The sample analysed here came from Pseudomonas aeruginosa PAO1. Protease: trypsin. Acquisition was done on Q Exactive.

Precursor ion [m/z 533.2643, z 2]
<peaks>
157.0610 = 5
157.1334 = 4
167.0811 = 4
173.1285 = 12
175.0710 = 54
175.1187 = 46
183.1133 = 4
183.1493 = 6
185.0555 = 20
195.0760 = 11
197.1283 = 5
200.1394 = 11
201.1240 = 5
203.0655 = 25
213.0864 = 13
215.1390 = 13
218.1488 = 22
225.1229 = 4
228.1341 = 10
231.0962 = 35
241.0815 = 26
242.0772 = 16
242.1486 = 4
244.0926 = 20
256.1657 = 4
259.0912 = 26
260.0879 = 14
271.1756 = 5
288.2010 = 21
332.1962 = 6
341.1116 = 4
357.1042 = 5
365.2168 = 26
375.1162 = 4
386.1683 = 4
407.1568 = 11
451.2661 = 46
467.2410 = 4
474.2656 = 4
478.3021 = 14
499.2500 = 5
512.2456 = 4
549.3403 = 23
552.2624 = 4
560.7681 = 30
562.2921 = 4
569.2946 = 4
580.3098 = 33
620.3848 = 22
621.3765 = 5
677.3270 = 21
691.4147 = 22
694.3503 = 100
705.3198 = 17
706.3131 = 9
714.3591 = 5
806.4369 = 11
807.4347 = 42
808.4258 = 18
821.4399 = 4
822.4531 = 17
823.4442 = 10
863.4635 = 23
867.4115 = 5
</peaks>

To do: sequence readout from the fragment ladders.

With a charge of 2+, the precursor at m/z 533.2643 amounts to 1064.514 Da as a neutral molecule.

Stepping through the y ions from the C-terminus, beginning from water plus a proton (19.018):
y2 218.1488: +199.1310 = a gap that may be A + K (this step gives no order)
y3 365.2168: +147.0680 = F
y4 478.3021: +113.0853 = L/I
y5 549.3403: +71.0382 = A
y6 620.3848: +71.0445 = A
y7 691.4147: +71.0299 = A
y8 806.4369: +115.0222 = D
y9 863.4635: +57.0266 = G
Going from the last y ion to the whole peptide (MH+): 202.06 = a gap that may be A + M, or D + S (this step gives no order)

b ladder (N-terminus first), start = proton (1.007):
b2 203.0655: +202.0582 = a gap that may be A + M, or D + S (this step gives no order)
b3 260.0879: +57.0224 = G
b4 375.1162: +115.0283 = D

Partial sequence: (202.0582 Da)GDAAALF(199.1310 Da). Any L could be I.

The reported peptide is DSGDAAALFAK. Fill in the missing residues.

DS weighs 202.059, for the gap of 202.0582.
AK weighs 199.132, for the gap of 199.1310.
Total: 1064.514 Da calculated, 1064.514 Da from the precursor.

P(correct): 0.99
Peak labels:
a2 175.0710
b2-H2O 185.0555
y2-H2O 200.1394
y2-NH3 201.1240
b2 203.0655
y2 218.1488
b3-H2O 242.0772
internal GDA 244.0926
internal AAL 256.1657
b3 260.0879
internal ALF 332.1962
b4-H2O 357.1042
y3 365.2168
b4 375.1162
y10-NH3^2 467.2410
y4 478.3021
y5 549.3403
y6 620.3848
y7 691.4147
y8 806.4369
y9 863.4635
Apparently also in the isolation window: EEINEYLR, charge 2, m/z 533.26; its peaks: y1 175.1187, b2 259.0912, y2 288.2010, y3 451.2661, y4 580.3098, y5 694.3503, y6 807.4347